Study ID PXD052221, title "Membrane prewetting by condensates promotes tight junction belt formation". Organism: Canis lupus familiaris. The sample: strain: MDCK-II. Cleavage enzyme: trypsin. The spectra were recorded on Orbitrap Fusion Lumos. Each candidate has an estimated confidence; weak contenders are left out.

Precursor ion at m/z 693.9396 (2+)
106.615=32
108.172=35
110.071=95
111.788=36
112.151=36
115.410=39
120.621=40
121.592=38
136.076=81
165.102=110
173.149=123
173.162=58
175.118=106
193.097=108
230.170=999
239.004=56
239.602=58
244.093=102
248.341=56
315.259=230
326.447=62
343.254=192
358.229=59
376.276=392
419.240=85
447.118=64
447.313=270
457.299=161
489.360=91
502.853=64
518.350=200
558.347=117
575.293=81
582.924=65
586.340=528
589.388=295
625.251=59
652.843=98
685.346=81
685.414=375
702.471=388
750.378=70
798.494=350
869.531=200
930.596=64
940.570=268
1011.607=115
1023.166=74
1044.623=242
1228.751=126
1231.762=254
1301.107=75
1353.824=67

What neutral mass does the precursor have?
1385.865 Da, found by subtracting 1.00728 from the m/z and multiplying the difference by 2.

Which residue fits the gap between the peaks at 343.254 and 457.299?
The interval measures 114.045 and matches asparagine (N), residue mass 114.043.

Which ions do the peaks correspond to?
230.17 (cleaved tag) | 244.09 (NE internal) | 315.26 (a1) | 343.25 (b1) | 376.28 (y1) | 447.31 (y2) | 457.30 (b2) | 518.35 (y3) | 558.35 (a3) | 586.34 (b3) | 589.39 (y4) | 685.41 (b4) | 702.47 (y5) | 798.49 (b5) | 869.53 (b6) | 940.57 (b7) | 1011.61 (b8) | 1044.62 (y8)

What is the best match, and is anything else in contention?
  [TMT6plex]-INEVLAAAK[TMT6plex], probability 99%